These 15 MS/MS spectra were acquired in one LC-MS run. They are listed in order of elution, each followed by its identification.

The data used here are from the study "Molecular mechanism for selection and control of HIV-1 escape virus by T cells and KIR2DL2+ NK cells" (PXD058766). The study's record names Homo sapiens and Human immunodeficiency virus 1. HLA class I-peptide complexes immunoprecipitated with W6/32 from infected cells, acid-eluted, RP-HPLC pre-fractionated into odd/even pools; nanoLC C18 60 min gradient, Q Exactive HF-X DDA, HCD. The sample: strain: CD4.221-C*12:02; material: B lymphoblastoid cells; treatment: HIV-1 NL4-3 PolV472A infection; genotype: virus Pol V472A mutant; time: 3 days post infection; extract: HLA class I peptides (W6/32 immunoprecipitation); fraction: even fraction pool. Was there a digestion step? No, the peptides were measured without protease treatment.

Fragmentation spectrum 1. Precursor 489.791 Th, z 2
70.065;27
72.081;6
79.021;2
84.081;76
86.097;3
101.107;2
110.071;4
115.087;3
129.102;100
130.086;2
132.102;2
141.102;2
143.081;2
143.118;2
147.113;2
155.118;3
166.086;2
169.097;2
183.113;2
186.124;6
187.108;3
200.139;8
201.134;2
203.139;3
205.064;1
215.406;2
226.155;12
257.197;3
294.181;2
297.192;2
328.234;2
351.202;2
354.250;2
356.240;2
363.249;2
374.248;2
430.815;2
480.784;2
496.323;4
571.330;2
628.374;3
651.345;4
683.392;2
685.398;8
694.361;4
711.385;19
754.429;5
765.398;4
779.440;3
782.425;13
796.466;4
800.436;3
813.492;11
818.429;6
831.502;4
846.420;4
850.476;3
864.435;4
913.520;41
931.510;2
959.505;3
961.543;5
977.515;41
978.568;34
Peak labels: immonium K-NH3 (84.081), a1 (101.107), y1 (166.086), b2-NH3 (183.113), b2 (200.139), y2 (294.181), b3 (328.234), y3 (351.202), precursor-H2O(2+) (480.784), b7 (628.374), y7 (651.345), b8 (685.398), y8 (779.440), b9-NH3 (796.466), b9 (813.492), y9 (850.476), precursor (978.568)
Best hit: KAKTGAAGKF (0.90)
Matched intensity: 31%

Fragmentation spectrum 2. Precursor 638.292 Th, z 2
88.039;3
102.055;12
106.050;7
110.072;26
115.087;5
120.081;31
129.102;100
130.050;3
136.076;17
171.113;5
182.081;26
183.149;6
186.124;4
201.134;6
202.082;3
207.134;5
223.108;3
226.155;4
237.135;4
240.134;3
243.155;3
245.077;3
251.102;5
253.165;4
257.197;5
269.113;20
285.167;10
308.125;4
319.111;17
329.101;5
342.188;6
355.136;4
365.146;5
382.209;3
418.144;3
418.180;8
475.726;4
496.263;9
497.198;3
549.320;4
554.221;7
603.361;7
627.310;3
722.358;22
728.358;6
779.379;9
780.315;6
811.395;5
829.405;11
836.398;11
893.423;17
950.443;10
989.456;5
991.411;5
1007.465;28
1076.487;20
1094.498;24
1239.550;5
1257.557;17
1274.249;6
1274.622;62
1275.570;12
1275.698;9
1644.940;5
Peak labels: immonium E (102.055), immonium Y (136.076), y1 (182.081), GGS internal (202.082), y2-H2O (251.102), y2 (269.113), b3 (285.167), y3-H2O (308.125), b4 (342.188), y4-H2O (365.146), b12(2+) (475.726), b6 (496.263), y6 (497.198), y7 (554.221), b8 (722.358), b9 (779.379), y9 (780.315), b10 (836.398), b11 (893.423), b12 (950.443), b13-H2O (989.456), y12 (991.411), b13 (1007.465), b14-H2O (1076.487), b14 (1094.498), precursor (1275.570)
Best hit: GARGPGPEGGGGGSY (0.99)
Matched intensity: 42%

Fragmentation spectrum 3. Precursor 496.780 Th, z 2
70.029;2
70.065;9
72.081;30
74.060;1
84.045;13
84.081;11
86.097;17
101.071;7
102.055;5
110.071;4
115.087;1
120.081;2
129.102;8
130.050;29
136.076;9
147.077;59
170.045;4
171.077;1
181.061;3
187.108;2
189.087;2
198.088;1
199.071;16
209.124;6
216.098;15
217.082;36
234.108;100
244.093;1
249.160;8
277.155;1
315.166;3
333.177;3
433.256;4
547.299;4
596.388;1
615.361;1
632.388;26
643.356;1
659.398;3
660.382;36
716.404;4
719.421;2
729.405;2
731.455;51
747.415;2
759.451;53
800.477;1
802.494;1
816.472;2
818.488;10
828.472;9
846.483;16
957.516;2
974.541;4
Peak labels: immonium V (72.081), immonium Q-NH3 (84.045), immonium L/I (86.097), immonium Q (101.071), y1-NH3 (130.050), immonium Y (136.076), y1 (147.077), VS internal (187.108), y2-H2O (216.098), y2-NH3 (217.082), y2 (234.108), a2 (249.160), b2 (277.155), y3-H2O (315.166), y3 (333.177), b3 (433.256), b5 (547.299), a6 (632.388), b6-NH3 (643.356), b6 (660.382), y7 (716.404), a7 (731.455), b7 (759.451), a8 (818.488), b8-H2O (828.472), b8 (846.483)
Best hit: YIRGGIVSQ (0.99)
Matched intensity: 85%

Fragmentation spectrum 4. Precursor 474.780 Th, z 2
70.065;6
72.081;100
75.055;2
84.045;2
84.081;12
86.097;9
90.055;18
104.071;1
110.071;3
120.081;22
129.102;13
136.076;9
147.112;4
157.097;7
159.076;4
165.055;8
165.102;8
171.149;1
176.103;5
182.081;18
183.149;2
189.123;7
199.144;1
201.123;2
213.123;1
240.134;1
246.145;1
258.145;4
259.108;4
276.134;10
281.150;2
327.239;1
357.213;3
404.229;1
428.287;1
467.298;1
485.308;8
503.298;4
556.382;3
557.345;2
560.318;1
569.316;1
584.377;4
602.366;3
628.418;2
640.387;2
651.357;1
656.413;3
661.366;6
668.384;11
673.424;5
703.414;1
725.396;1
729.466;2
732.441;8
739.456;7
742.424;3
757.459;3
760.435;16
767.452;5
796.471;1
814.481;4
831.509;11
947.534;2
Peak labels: immonium V (72.081), immonium Q-NH3 (84.045), immonium K-NH3 (84.081), y1 (90.055), immonium F (120.081), GV-CO internal (129.102), GV internal (157.097), TG internal (159.076), VV-CO internal (171.149), y2 (189.123), VV internal (199.144), VT internal (201.123), VTG-H2O internal (240.134), y3 (246.145), VTG internal (258.145), b2-NH3 (259.108), b2 (276.134), KVV internal (327.239), VVTG internal (357.213), b3 (404.229), KVVT internal (428.287), b4 (503.298), b5 (602.366), y7 (673.424), b6 (703.414), a7 (732.441), b7-H2O (742.424), b7 (760.435)
Best hit: FQKVVTGVA (0.99)
Matched intensity: 62%

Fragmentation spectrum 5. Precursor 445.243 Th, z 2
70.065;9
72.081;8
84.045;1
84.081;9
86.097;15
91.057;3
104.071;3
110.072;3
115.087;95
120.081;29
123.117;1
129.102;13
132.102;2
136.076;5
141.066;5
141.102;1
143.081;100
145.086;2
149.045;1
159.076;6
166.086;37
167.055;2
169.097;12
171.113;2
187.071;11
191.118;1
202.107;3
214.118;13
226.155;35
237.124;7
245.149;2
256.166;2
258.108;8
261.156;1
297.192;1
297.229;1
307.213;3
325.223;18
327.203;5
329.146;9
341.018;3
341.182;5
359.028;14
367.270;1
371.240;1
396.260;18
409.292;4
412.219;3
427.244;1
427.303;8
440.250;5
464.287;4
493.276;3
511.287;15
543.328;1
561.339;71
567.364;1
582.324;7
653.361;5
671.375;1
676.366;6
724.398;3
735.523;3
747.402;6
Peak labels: immonium P (70.065), immonium V (72.081), immonium K-NH3 (84.081), a2 (115.087), immonium F (120.081), b2 (143.081), AD-CO internal (159.076), y1 (166.086), VA internal (171.113), AD internal (187.071), b3 (214.118), PK internal (226.155), y2 (237.124), AAD internal (258.108), PKV internal (325.223), b4 (329.146), DPK internal (341.182), PKVA internal (396.260), ADPK internal (412.219), DPKV internal (440.250), y4 (464.287), y5 (561.339), b7 (653.361), y6 (676.366), b8 (724.398), y7 (747.402)
Best hit: AAADPKVAF (0.99)
Matched intensity: 77%

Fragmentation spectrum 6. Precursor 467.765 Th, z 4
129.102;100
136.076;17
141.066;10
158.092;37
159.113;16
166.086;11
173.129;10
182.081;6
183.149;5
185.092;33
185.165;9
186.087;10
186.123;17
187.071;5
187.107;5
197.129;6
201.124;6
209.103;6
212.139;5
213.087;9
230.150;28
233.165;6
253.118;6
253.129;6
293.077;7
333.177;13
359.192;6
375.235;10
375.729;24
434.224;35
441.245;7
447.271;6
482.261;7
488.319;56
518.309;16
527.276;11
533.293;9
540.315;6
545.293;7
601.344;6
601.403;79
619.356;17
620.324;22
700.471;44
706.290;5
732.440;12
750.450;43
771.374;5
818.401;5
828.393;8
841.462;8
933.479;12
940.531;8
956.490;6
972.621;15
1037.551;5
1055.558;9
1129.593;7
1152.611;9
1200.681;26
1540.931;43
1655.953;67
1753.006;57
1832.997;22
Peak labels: a2 (185.092), y2-H2O (201.124), b2 (213.087), y3 (375.235), y4 (488.319), y5 (601.403), y6 (700.471), y9 (972.621), y14 (1540.931), y15 (1655.953), y16 (1753.006)
Best hit: DPDGQRNLSGKVILRVT (0.99)
Matched intensity: 37%

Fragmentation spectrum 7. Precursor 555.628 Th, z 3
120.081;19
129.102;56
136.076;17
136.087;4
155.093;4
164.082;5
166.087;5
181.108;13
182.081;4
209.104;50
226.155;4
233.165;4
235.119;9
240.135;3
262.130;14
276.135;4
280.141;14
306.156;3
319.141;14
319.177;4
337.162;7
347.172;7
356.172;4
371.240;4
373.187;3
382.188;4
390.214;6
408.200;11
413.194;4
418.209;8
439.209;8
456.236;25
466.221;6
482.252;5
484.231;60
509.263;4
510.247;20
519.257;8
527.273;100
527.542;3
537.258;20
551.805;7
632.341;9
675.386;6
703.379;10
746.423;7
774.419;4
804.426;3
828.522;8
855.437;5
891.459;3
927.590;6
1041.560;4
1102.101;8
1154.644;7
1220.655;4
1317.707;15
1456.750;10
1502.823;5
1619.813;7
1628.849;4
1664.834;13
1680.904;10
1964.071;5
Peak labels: immonium Y (136.076), y1 (182.081), y2 (319.141), y3 (418.209), y4 (519.257), y5 (632.341), a6 (675.386), b6 (703.379), a7 (746.423), b7 (774.419), y7 (804.426), y8 (891.459)
Best hit: DKKSMIASTAITVHY (0.90)
Matched intensity: 13%
Probably mixed in: EKKFWGKYLYEIARRHP, charge 4, m/z 556.06; its peaks: y8 (1041.560), y9 (1154.644), y10 (1317.707), y12 (1502.823), y15 (1964.071)

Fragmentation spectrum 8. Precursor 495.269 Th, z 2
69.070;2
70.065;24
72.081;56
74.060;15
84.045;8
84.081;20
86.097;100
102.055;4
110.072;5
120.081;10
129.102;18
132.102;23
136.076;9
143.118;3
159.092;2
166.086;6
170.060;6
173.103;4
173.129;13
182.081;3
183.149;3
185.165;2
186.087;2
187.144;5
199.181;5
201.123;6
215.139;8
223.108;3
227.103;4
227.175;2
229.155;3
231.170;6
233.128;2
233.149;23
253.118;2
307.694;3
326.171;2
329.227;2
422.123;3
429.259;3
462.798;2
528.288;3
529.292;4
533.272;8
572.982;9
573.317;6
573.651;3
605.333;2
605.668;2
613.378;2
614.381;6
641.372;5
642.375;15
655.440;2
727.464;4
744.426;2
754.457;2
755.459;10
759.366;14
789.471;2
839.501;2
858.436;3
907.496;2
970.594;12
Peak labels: immonium P (70.065), immonium V (72.081), immonium E-H2O (84.045), immonium K-NH3 (84.081), immonium L/I (86.097), immonium E (102.055), immonium F (120.081), y1 (132.102), PE internal (227.103), y2 (231.170), PEV internal (326.171), b5 (533.272), b7 (759.366), b8 (858.436)
Best hit: KAFADPEVL (0.90)
Matched intensity: 52%

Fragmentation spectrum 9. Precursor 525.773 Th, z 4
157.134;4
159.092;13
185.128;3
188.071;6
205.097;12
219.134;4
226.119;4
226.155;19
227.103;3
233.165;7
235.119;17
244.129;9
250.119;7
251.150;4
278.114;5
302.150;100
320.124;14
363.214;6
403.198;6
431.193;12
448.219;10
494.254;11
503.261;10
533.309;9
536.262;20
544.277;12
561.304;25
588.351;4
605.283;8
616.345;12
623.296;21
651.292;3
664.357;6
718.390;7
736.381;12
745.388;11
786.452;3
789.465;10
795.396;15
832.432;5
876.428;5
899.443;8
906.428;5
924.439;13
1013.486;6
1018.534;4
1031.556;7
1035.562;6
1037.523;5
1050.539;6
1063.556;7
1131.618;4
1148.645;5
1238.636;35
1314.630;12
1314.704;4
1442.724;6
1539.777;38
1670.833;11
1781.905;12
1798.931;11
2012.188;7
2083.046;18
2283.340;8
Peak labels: immonium W (159.092), y1 (205.097), b2-H2O (226.119), PK internal (226.155), b2-NH3 (227.103), PH internal (235.119), b2 (244.129), NY-CO internal (250.119), NY internal (278.114), y2 (302.150), DGF internal (320.124), KPH internal (363.214), b4-NH3 (431.193), b4 (448.219), MKPH internal (494.254), PKNY internal (503.261), a5 (533.309), y4 (536.262), b5-NH3 (544.277), b5 (561.304), PKNYI internal (616.345), y5 (664.357), PKNYIE internal (745.388), b7 (786.452), y6 (795.396), y7-H2O (906.428), y7 (924.439), a9 (1035.562), y8 (1037.523), precursor(2+) (1050.539), b9 (1063.556), y10 (1314.630), y11 (1442.724), y12 (1539.777), b15-NH3 (1781.905), b15 (1798.931)
Best hit: KDGFIPKNYIEMKPHPW (0.99)
Matched intensity: 68%

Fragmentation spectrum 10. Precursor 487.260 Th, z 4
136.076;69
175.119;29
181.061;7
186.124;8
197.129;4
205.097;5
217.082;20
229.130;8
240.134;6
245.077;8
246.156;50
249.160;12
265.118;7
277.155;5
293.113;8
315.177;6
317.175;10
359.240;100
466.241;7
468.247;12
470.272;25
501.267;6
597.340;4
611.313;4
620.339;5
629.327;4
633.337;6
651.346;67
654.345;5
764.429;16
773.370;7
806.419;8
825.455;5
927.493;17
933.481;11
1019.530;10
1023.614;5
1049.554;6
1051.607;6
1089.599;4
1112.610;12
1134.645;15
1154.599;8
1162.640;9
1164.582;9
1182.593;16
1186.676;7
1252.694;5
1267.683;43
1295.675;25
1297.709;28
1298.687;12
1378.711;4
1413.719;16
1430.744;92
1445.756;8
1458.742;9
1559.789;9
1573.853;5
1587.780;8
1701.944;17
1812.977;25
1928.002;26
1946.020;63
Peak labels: immonium Y (136.076), y1 (175.119), GK internal (186.124), a2 (217.082), y2-NH3 (229.130), b2 (245.077), y2 (246.156), YL-CO internal (249.160), YE-CO internal (265.118), YL internal (277.155), YE internal (293.113), y3 (359.240), y4-H2O (470.272), b4 (501.267), y5-H2O (633.337), y5 (651.346), y6 (764.429), y7 (927.493), b8 (1019.530), y9 (1112.610), a9 (1154.599), b9-H2O (1164.582), b9 (1182.593), a10 (1267.683), b10 (1295.675), y10 (1298.687), a11 (1430.744), y11 (1445.756), b11 (1458.742), a12 (1559.789), y12 (1573.853), b12 (1587.780), y13 (1701.944), y14-H2O (1812.977), precursor (1946.020)
Best hit: DEKKFWGKYLYEIAR (0.99)
Matched intensity: 78%

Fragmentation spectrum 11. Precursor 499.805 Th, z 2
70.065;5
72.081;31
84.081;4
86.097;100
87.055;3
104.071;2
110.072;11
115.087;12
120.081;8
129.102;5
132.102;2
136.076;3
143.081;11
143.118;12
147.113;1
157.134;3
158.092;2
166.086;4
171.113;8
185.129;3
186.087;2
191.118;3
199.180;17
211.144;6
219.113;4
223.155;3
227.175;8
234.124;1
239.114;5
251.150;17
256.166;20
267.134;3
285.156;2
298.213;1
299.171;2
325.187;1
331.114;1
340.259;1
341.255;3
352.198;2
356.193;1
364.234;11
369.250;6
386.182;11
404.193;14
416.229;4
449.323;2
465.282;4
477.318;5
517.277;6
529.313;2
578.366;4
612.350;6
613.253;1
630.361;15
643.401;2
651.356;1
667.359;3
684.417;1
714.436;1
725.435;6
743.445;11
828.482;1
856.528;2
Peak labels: immonium L/I (86.097), immonium H (110.072), a2 (115.087), immonium F (120.081), b2 (143.081), AI-CO internal (157.134), y1 (166.086), AI internal (185.129), II-CO internal (199.180), LH-CO internal (223.155), II internal (227.175), HT internal (239.114), LH internal (251.150), b3 (256.166), y2 (267.134), AII internal (298.213), IIL internal (340.259), a4 (341.255), LHT internal (352.198), LLH internal (364.234), b4 (369.250), y3-H2O (386.182), y3 (404.193), LLHT internal (465.282), ILLH internal (477.318), y4 (517.277), y5-H2O (612.350), y5 (630.361), y6-H2O (725.435), y6 (743.445), y7 (856.528)
Best hit: AAIILLHTF (0.99)
Matched intensity: 72%
Probably mixed in: VANAIIHLF, charge 2, m/z 499.30; its peaks: b2 (171.113), b3 (285.156), b4 (356.193), y3 (416.229), y4 (529.313)

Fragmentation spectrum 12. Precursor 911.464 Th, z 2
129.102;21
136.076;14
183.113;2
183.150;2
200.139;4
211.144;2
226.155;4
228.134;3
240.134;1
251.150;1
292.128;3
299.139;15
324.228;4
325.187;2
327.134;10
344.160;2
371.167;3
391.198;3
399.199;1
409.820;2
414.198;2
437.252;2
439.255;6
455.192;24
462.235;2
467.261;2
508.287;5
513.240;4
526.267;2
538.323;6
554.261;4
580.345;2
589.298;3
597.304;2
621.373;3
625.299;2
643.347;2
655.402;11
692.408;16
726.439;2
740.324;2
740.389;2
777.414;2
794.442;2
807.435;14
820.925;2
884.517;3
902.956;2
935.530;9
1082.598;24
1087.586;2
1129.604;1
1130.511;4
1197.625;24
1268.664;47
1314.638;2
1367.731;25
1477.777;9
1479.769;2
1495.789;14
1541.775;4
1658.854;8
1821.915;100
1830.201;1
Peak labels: immonium Y (136.076), QV-CO internal (200.139), QV internal (228.134), YQ internal (292.128), a2 (299.139), b2 (327.134), YQV internal (391.198), QVAD internal (414.198), y3 (437.252), b3 (455.192), YQVA internal (462.235), y4 (508.287), a4 (526.267), b4 (554.261), a5 (597.304), y5 (621.373), b5 (625.299), y6 (692.408), b6 (740.324), y7 (807.435), b14(2+) (820.925), precursor-NH3(2+) (902.956), y8 (935.530), y9 (1082.598), b9 (1130.511), y10 (1197.625), y11 (1268.664), b11 (1314.638), y12 (1367.731), y13-H2O (1477.777), y13 (1495.789), b13 (1541.775), y14 (1658.854), precursor (1821.915)
Best hit: YYQVADFKDALARVY (0.99)
Matched intensity: 80%

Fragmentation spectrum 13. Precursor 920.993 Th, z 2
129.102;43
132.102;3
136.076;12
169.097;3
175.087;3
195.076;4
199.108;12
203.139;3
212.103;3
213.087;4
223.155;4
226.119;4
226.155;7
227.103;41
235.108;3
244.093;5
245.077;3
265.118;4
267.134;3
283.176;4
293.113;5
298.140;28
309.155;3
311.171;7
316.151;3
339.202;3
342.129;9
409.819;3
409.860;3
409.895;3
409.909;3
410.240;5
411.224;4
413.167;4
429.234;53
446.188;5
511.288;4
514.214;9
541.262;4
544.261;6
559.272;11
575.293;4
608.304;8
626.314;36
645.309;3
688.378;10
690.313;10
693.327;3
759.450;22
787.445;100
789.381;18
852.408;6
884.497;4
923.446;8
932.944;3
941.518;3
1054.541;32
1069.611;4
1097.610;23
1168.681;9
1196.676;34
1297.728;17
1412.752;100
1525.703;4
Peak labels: y1 (132.102), PE-CO internal (199.108), y2 (203.139), PGG internal (212.103), DP internal (213.087), PE internal (227.103), PEA internal (298.140), VPGG internal (311.171), VTD internal (316.151), DPE internal (342.129), PGGVV internal (410.240), y4-H2O (411.224), DPEA internal (413.167), y4 (429.234), PGGVVT internal (511.288), y5 (544.261), b5 (575.293), y6 (645.309), b6 (688.378), a7 (759.450), b7 (787.445), b8 (884.497), b9 (941.518), y11 (1054.541), a11 (1069.611), b11 (1097.610), a12 (1168.681), b12 (1196.676), b13 (1297.728), b14 (1412.752)
Best hit: AAFERIVPGGVVTDPEAL (0.99)
Matched intensity: 69%

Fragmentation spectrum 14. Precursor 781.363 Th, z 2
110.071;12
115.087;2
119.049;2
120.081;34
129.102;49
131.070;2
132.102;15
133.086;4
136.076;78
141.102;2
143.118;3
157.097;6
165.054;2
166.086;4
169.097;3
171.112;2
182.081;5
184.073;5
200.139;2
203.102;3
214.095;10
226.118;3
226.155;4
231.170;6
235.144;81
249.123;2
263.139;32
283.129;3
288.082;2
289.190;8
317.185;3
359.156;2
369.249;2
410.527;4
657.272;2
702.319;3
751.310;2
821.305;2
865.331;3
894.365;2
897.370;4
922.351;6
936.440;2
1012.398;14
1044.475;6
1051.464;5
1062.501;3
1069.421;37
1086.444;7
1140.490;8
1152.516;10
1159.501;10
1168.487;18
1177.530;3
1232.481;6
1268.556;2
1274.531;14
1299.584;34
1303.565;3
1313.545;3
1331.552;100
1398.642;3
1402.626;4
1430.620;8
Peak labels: immonium F (120.081), GV-CO internal (129.102), y1 (132.102), immonium Y (136.076), GV internal (157.097), y2 (231.170), a2 (235.144), FT internal (249.123), b2 (263.139), DDG internal (288.082), b11-H2O(2+) (657.272), y8 (936.440), b8 (1044.475), y9 (1051.464), y10 (1152.516), b9 (1159.501), b10 (1274.531), y11 (1299.584), a11 (1303.565), b11-H2O (1313.545), b11 (1331.552), y12 (1398.642), a12 (1402.626), b12 (1430.620)
Best hit: YVFTDRDFDDGVL (0.99)
Matched intensity: 70%

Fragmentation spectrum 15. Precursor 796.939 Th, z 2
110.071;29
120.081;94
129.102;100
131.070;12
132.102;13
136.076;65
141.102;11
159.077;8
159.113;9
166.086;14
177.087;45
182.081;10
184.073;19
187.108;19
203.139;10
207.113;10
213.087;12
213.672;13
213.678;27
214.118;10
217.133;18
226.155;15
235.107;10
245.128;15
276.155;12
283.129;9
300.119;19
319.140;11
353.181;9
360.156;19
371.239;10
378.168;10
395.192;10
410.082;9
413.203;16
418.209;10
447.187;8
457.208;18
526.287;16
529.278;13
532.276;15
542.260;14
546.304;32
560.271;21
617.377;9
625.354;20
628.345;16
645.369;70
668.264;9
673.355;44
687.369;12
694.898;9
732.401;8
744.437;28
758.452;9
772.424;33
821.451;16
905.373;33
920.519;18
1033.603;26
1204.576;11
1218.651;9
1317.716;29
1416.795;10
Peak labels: immonium F (120.081), y2-H2O (159.077), y2 (177.087), a2 (217.133), b2 (245.128), y3 (276.155), PDS internal (300.119), GFN internal (319.140), b3 (360.156), PDSL internal (413.203), GFNV internal (418.209), b4 (447.187), PDSLI internal (526.287), a5 (532.276), b5-H2O (542.260), b5 (560.271), PDSLIV internal (625.354), b6 (673.355), b7 (772.424), y8 (821.451), y9 (920.519), y10 (1033.603), b11 (1218.651), b12 (1317.716), b13 (1416.795)
Best hit: FPDSLIVKGFNVVSA (0.99)
Matched intensity: 43%